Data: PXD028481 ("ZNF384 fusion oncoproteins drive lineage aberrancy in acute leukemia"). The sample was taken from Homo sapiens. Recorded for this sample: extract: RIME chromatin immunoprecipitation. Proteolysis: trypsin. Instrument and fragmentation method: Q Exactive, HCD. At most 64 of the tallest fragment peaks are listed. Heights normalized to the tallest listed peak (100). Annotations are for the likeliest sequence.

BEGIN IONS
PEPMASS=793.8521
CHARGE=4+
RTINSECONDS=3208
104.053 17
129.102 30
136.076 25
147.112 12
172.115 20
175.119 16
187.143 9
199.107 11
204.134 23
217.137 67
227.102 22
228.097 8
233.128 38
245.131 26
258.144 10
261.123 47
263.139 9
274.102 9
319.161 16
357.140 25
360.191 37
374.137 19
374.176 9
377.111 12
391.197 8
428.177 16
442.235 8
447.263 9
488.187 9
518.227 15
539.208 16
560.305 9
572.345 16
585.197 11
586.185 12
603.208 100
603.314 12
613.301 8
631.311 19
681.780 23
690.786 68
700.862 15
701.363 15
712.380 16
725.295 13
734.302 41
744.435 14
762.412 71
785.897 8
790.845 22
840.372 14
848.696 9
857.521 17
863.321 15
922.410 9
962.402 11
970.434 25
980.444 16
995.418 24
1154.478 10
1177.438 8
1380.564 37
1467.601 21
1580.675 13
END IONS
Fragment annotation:
y1	147.11
y2	204.13
y3	319.16
y6	712.38
y10	1154.48
y12	1380.56
y12²⁺	690.79
y13	1467.60
y13²⁺	734.30
y14	1580.68
y14²⁺	790.85
y15²⁺	840.37
y17²⁺	970.43
b2	245.13
b3	374.18
b5	518.23
b6	631.31
y1-H2O	129.10
y12-H2O²⁺	681.78
y13-H2O²⁺	725.30
b6-H2O	613.30
a2	217.14
a6	603.31
internal PE-CO	199.11
internal PE	227.10
internal PY-CO	233.13
internal SGL	258.14
internal PY	261.12
internal YV	263.14
internal ESG	274.10
internal PYV	360.19
internal PEM(ox)	374.14
internal M(ox)ND	377.11
internal PYVLS	560.31
internal PEM(ox)ND	603.21
imm. M	104.05
imm. Y	136.08
Leading candidate: MLESGLPEM(ox)NDPYVLSPEDDD(-h2o)DHQKDGK
Estimated probability: 0.20
Close rivals: MLESGLPEM(ox)NDPYVLSPED(-h2o)DDDHQKDGK, probability 0.20; MLESGLPEM(ox)NDPYVLSPEDD(-h2o)DDHQKDGK, probability 0.20; MLESGLPEM(ox)NDPYVLSPEDDDD(-h2o)HQKDGK, probability 0.20
From protein: Zinc finger protein 384 (ZNF384, Q8TF68)
Neutral mass: 3171.379 Da